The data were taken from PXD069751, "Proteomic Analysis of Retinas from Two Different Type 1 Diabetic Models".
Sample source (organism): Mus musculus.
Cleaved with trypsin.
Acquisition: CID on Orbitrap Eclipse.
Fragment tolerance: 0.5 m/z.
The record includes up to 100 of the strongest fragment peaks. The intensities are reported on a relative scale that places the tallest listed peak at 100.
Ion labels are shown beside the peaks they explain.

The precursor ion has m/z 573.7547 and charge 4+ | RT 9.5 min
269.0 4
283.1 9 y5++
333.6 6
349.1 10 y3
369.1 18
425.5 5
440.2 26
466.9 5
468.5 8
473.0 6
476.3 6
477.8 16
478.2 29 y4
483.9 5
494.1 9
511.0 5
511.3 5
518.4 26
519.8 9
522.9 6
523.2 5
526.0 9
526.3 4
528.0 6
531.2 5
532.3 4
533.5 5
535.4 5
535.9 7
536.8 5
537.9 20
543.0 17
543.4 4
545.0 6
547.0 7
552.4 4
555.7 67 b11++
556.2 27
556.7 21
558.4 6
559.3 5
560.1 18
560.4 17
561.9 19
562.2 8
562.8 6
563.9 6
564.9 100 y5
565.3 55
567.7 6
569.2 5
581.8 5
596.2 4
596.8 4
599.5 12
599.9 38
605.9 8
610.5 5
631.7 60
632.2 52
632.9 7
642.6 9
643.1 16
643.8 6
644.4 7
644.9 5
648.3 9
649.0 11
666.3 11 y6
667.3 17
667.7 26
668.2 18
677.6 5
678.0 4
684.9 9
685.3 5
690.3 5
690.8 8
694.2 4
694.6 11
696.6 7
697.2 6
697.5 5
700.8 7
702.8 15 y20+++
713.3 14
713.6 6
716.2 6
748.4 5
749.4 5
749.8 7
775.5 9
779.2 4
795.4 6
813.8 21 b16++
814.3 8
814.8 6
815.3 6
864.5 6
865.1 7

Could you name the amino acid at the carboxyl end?
The residue is arginine (R).

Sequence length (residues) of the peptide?
It has 22 residues.

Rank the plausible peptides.
1. VSSATSSSHHEASTQETSESSR (prob. 99%)

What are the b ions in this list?
b11 and b16.

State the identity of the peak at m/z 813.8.
The peak at m/z 813.8 comes from b16++, that is, the first 16 residues (VSSATSSSHHEASTQE), charge 2+.

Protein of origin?
Myeloid/lymphoid or mixed-lineage leukemia; translocated to, 6 (Mllt6, B1AR10), residues 289 to 310.